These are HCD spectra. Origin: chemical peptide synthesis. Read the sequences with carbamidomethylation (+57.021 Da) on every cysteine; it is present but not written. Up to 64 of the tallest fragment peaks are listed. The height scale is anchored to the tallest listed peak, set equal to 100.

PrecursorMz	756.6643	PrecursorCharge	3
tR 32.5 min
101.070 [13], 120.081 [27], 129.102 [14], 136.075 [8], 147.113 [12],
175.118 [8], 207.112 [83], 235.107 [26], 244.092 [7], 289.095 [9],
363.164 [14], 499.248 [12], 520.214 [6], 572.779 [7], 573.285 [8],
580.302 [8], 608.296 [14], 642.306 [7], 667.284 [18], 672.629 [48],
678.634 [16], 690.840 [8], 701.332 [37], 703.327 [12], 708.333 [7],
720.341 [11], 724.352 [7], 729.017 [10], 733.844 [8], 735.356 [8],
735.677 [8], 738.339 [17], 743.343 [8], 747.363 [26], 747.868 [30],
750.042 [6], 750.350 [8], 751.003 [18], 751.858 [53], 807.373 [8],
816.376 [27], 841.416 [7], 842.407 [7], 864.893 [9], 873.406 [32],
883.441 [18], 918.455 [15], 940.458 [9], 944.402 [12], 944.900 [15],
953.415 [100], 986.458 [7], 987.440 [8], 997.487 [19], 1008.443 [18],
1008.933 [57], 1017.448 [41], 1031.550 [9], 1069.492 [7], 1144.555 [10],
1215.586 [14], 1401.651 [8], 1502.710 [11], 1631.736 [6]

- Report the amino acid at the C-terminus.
  That is lysine (K).

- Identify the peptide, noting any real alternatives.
  SFQCNETGEAFNCSSFVRK
ID confidence: almost certain

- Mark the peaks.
  147.113 is y1; 883.441 is y7; 997.487 is y8; 499.248 is y8^2; 1144.555 is y9; 572.779 is y9^2; 1215.586 is y10; 608.296 is y10^2; 1401.651 is y12; 701.332 is y12^2; 1502.710 is y13; 751.858 is y13^2; 1631.736 is y14; 816.376 is y14^2; 873.406 is y15^2; 953.415 is y16^2; 1017.448 is y17^2; 678.634 is y17^3; 235.107 is b2; 363.164 is b3; 129.102 is y1-H2O; 743.343 is y13-NH3^2; 807.373 is y14-H2O^2; 864.893 is y15-NH3^2; 944.402 is y16-H2O^2; 944.900 is y16-NH3^2; 1008.443 is y17-H2O^2; 1008.933 is y17-NH3^2; 207.112 is a2; 751.003 is prec-NH3^3; 244.092 is int(NE); 289.095 is int(QC); 101.070 is Imm-Q; 120.081 is Imm-F; 573.285 is y9^2 iso1